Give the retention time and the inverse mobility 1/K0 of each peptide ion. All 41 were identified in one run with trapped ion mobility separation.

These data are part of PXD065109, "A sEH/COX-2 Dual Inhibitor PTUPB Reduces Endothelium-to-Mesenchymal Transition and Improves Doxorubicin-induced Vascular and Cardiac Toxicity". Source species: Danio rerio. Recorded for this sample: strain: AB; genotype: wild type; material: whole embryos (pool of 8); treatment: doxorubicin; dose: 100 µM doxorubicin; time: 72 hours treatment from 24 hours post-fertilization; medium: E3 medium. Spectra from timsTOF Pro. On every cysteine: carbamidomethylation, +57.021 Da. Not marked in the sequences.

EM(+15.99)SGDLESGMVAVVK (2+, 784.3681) RT 63.5 min; 1/K0 = 0.995
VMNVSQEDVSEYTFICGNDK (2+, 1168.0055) RT 64.8 min; 1/K0 = 1.206
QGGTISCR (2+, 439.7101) RT 15.8 min; 1/K0 = 0.741
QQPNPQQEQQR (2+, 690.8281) RT 17.4 min; 1/K0 = 0.893
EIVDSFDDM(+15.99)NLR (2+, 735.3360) RT 61.8 min; 1/K0 = 0.971
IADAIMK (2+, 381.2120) RT 27.2 min; 1/K0 = 0.707
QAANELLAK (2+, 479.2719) RT 26.6 min; 1/K0 = 0.807
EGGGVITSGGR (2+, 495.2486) RT 21.0 min; 1/K0 = 0.800
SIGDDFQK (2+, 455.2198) RT 25.6 min; 1/K0 = 0.782
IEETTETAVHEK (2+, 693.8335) RT 20.8 min; 1/K0 = 0.971
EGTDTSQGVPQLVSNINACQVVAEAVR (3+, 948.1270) RT 66.8 min; 1/K0 = 0.978
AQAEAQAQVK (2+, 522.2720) RT 17.5 min; 1/K0 = 0.808
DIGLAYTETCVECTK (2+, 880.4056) RT 59.4 min; 1/K0 = 1.095
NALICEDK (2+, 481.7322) RT 24.0 min; 1/K0 = 0.782
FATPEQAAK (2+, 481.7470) RT 23.4 min; 1/K0 = 0.773
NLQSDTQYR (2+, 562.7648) RT 22.3 min; 1/K0 = 0.860
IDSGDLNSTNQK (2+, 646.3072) RT 21.4 min; 1/K0 = 0.901
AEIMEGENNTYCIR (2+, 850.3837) RT 58.8 min; 1/K0 = 1.026
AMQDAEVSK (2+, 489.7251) RT 19.2 min; 1/K0 = 0.780
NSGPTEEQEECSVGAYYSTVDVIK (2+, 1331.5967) RT 63.1 min; 1/K0 = 1.256
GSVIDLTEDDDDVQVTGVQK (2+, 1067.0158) RT 60.7 min; 1/K0 = 1.152
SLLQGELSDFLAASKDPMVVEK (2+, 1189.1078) RT 69.1 min; 1/K0 = 1.352
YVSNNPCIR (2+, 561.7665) RT 23.4 min; 1/K0 = 0.847
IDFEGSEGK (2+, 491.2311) RT 25.7 min; 1/K0 = 0.798
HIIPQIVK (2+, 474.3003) RT 68.9 min; 1/K0 = 0.855
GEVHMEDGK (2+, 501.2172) RT 17.1 min; 1/K0 = 0.775
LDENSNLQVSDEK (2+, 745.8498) RT 54.4 min; 1/K0 = 0.985
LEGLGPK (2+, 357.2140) RT 25.3 min; 1/K0 = 0.697
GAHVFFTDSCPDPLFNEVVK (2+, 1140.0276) RT 68.3 min; 1/K0 = 1.216
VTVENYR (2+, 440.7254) RT 22.9 min; 1/K0 = 0.763
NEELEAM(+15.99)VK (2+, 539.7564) RT 24.6 min; 1/K0 = 0.858
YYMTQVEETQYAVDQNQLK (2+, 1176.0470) RT 61.8 min; 1/K0 = 1.213
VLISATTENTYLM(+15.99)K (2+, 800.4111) RT 66.7 min; 1/K0 = 1.035
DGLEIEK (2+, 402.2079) RT 26.8 min; 1/K0 = 0.726
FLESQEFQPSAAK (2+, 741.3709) RT 61.8 min; 1/K0 = 0.962
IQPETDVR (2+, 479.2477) RT 22.3 min; 1/K0 = 0.808
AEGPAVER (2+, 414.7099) RT 18.8 min; 1/K0 = 0.740
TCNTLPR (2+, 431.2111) RT 20.7 min; 1/K0 = 0.755
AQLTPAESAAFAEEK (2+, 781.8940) RT 59.0 min; 1/K0 = 0.994
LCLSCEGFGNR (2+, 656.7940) RT 63.8 min; 1/K0 = 0.912
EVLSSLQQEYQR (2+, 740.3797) RT 60.2 min; 1/K0 = 0.986